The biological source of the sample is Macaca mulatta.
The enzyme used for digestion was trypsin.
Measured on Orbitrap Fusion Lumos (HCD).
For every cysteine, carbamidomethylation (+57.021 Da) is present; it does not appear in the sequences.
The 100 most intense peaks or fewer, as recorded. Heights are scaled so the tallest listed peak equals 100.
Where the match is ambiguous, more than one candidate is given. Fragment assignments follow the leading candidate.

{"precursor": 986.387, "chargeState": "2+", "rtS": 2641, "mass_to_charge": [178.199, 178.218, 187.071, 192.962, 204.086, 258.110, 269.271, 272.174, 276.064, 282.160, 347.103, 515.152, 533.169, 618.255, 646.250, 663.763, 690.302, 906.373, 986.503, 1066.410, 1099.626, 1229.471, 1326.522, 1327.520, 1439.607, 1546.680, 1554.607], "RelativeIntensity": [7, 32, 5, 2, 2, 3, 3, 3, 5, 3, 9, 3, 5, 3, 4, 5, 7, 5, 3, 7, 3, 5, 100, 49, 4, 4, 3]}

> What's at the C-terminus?
Arginine (R).

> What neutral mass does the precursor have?
1970.759 Da. Working: subtract the proton mass 1.00728 from the m/z, then multiply by 2.

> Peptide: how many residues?
Number of residues: 17.

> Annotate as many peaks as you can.
1326.52 = y11, 1327.52 = y11 13C, 347.10 = internal-ACD, 1066.41 = b9, 690.30 = y6, 187.07 = b2, 663.76 = y11^2, 1229.47 = y10, 276.06 = internal-CD, 906.37 = b8, 533.17 = b5, 1439.61 = y12, 646.25 = b6, 515.15 = b5-H2O, 258.11 = b3, 618.26 = a6, 1554.61 = y13, 272.17 = y2

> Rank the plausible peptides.
GEACDIPYCTDNCGSPR (99%)

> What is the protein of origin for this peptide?
Attractin (ATRN, F6X837), residues 280 to 296; it is shared, with other genes numbering 1.

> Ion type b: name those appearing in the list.
b2, b3, b5, b6, b8 and b9.

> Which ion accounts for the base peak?
Peak m/z 1326.522 -> y11: the last 11 residues (PYCTDNCGSPR), charge 1+.